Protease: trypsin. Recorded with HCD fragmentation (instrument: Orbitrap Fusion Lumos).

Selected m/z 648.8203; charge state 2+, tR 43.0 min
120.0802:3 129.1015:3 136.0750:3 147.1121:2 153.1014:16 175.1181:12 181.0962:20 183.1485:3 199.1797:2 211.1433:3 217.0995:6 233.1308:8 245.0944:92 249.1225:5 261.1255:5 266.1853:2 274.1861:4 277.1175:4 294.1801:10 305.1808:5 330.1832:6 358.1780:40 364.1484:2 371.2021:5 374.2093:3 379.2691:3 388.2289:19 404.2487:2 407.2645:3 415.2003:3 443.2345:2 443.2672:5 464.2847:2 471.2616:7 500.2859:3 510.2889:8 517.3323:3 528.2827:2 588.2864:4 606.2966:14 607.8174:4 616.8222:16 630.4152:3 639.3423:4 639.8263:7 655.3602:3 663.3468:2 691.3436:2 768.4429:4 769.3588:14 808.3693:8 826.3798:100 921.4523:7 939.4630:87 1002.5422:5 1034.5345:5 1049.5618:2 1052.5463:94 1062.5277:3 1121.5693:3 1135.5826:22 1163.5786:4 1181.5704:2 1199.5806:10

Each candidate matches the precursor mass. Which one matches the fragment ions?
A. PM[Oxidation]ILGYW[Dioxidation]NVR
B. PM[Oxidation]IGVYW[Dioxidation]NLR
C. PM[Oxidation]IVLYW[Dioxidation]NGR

PM[Oxidation]ILGYW[Dioxidation]NVR, labeled A.

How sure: 0.90
Identified fragments:
- 136.08: Imm-Y
- 175.12: y1
- 181.10: b2-CH4SO
- 217.10: a2
- 233.13: int M[Oxidation]I-CO
- 245.09: b2
- 261.13: int M[Oxidation]I
- 274.19: y2
- 294.18: b3-CH4SO
- 330.18: a3
- 358.18: b3
- 371.20: y3-NH3
- 374.21: int M[Oxidation]IL
- 388.23: y3
- 407.26: b4-CH4SO
- 443.27: a4
- 464.28: b5-CH4SO
- 471.26: b4
- 500.29: a5
- 528.28: b5
- 588.29: y4-H2O
- 606.30: y4
- 616.82: p-CH4SO++
- 663.35: a6
- 691.34: b6
- 769.36: y5
- 826.38: y6
- 939.46: y7
- 1052.55: y8
- 1135.58: y9-CH4SO
- 1199.58: y9